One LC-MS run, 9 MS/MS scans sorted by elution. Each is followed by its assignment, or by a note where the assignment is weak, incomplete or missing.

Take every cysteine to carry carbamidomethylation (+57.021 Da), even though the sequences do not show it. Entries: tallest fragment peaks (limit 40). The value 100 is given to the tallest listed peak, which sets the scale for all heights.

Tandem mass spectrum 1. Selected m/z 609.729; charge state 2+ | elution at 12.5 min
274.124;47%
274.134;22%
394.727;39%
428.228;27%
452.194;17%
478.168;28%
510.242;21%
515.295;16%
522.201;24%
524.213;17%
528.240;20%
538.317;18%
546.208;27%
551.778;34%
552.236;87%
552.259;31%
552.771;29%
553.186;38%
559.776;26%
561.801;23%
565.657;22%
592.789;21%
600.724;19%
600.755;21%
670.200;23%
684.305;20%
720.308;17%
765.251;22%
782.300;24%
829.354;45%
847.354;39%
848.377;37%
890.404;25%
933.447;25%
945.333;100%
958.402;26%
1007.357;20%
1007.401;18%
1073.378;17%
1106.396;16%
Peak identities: 274.124 b2; 524.213 b4; 528.240 y4; 553.186 y8++; 600.724 precursor-H2O++; 765.251 y6-NH3; 847.354 y7-H3PO4; 945.333 y7
Interpretation: LCYSS[+79.9663]DHEK
Chance of being right: 70%
Competing matches: LCYS[+79.9663]SDHEK, probability 25%
Positional isomers that this scan does not fully resolve.
Observed mass: 1217.443 Da

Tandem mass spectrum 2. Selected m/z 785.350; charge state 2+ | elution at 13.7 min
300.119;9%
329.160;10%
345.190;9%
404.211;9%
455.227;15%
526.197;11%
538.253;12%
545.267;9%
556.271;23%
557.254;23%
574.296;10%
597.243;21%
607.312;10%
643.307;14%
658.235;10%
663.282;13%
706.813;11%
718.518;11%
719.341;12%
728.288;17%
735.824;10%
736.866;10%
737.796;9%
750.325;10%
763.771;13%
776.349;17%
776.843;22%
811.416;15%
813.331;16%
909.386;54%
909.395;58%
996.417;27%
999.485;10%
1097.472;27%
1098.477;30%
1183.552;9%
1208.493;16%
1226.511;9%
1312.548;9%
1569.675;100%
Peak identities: 455.227 b5-H2O; 526.197 y4; 556.271 b6-H2O; 557.254 b6-NH3; 597.243 y5; 643.307 b7-H2O; 776.349 precursor-H2O++; 776.843 precursor-NH3++; 811.416 y8-H3PO4; 909.386 y8; 996.417 y9; 999.485 y10-H3PO4; 1097.472 y10; 1098.477 y10 isotope; 1208.493 y11-NH3; 1312.548 y12
Interpretation: ASVSQTSPQSASS[+79.9663]PR
Chance of being right: 80%
Competing matches: ASVSQTSPQSAS[+79.9663]SPR, probability 5%
Positional isomers that this scan does not fully resolve.
Observed mass: 1568.685 Da

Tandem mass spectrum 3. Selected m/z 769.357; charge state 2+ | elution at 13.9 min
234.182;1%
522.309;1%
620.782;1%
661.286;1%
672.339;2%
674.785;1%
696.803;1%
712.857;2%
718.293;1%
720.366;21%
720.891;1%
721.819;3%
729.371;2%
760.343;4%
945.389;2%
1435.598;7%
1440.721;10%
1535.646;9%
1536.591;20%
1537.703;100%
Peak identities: 720.366 precursor-H3PO4++; 760.343 precursor-H2O++; 1537.703 precursor
Interpretation: RPGVTGENS[+79.9663]NEVAK
Chance of being right: 30%
Competing matches: RPGVT[+79.9663]GENSNEVAK, probability 25%
Positional isomers that this scan does not fully resolve.
Observed mass: 1536.699 Da

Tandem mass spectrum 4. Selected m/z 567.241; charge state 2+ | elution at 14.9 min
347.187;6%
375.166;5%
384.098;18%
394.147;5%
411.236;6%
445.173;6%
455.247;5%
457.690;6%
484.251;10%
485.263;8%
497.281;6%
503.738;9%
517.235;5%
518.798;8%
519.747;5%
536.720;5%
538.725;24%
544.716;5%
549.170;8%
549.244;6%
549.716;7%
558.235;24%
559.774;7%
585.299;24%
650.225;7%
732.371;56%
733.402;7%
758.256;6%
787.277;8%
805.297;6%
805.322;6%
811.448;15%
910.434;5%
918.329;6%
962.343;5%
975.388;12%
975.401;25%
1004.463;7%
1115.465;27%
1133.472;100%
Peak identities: 347.187 y3; 384.098 b3-H2O; 394.147 b6++; 484.251 y4; 538.725 y8++; 549.170 b4; 558.235 precursor-H2O++; 585.299 y5; 650.225 b5; 732.371 y6; 787.277 b6; 975.401 y7; 1133.472 precursor
Interpretation: GTY[+79.9663]FTHEAK
Chance of being right: 99%
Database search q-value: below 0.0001; Observed mass: 1132.467 Da

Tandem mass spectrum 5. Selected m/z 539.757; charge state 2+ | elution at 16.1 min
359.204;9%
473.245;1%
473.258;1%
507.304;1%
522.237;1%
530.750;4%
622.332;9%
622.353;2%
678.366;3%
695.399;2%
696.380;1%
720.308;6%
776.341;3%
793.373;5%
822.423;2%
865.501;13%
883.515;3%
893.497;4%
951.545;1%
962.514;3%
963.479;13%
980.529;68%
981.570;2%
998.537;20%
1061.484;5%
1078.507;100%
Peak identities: 359.204 y3; 473.245 y8-H2O++; 530.750 precursor-H2O++; 622.332 b6-H3PO4; 695.399 y6-H3PO4; 720.308 b6; 776.341 y6-NH3; 793.373 y6; 865.501 y8-H3PO4; 963.479 y8; 1078.507 precursor
Interpretation: DGLPRT[+79.9663]PSR
Chance of being right: 90%
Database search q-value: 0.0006; Observed mass: 1077.499 Da

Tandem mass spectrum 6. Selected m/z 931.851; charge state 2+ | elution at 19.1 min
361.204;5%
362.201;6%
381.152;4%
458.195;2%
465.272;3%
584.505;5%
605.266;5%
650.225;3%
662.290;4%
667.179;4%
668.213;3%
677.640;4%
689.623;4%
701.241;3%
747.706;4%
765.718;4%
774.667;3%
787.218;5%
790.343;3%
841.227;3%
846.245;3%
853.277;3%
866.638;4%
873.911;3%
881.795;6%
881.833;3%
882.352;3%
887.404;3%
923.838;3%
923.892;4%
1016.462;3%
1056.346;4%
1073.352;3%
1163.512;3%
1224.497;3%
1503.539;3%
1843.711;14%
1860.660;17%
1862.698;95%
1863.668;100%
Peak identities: 361.204 y2; 458.195 b4; 605.266 y4; 662.290 y5; 701.241 b5; 790.343 y6; 1056.346 b8-NH3; 1073.352 b8; 1862.698 precursor
Interpretation: QQSNY[+79.9663]QDEQGEDWR
Chance of being right: 90%
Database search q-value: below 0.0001; Observed mass: 1861.687 Da

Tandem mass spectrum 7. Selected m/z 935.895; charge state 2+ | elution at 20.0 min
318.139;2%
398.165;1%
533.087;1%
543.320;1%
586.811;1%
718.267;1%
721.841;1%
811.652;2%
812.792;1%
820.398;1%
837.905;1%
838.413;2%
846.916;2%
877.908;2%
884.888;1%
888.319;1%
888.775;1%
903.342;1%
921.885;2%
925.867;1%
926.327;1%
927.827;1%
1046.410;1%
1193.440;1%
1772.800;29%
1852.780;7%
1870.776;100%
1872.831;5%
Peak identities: no assignments
Interpretation: no confident match
Observed mass: 1869.775 Da

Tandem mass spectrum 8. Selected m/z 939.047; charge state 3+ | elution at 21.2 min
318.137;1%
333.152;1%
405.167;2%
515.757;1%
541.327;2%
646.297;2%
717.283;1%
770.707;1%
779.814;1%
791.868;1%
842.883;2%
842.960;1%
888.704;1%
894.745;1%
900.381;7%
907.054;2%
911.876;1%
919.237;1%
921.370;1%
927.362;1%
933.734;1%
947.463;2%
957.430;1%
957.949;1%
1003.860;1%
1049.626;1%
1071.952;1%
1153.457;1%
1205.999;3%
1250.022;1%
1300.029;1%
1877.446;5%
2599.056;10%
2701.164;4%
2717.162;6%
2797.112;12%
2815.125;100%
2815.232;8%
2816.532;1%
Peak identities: 405.167 b4; 515.757 y10-H2O++; 646.297 y12++; 791.868 y14++; 947.463 y9; 957.430 y17++; 1071.952 y19++; 1205.999 y21++; 1300.029 y23++; 2599.056 y23; 2815.125 precursor
Interpretation: SETSTS[+79.9663]DNTETYQENTSSSGHPTFK
Chance of being right: 45%
Competing matches: SETST[+79.9663]SDNTETYQENTSSSGHPTFK, probability 30%; SETSTSDNTETY[+79.9663]QENTSSSGHPTFK, probability 10%
Positional isomers that this scan does not fully resolve.
Observed mass: 2814.119 Da

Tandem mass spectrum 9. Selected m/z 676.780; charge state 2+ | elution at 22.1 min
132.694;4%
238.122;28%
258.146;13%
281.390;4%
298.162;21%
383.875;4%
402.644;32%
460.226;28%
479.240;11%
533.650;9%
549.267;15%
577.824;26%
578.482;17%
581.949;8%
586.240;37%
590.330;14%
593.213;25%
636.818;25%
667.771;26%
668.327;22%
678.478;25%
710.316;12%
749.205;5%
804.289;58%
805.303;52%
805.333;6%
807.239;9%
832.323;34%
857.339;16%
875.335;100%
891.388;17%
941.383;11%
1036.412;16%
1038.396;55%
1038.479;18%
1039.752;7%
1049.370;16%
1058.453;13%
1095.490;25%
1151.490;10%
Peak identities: 402.644 y6++; 460.226 b4-H2O; 549.267 b5; 667.771 precursor-H2O++; 804.289 y6; 875.335 y7; 1038.396 y8; 1151.490 y9
Interpretation: NSLYAPDY[+79.9663]SSR
Chance of being right: 90%
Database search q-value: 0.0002; Observed mass: 1351.545 Da

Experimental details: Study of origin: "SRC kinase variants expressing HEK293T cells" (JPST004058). Sample source (organism): Homo sapiens. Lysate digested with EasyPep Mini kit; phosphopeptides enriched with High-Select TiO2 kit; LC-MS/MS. Sample conditions: strain: HEK293T; material: cell lysate; extract: TiO2 phosphopeptide enrichment. For digestion, trypsin was used.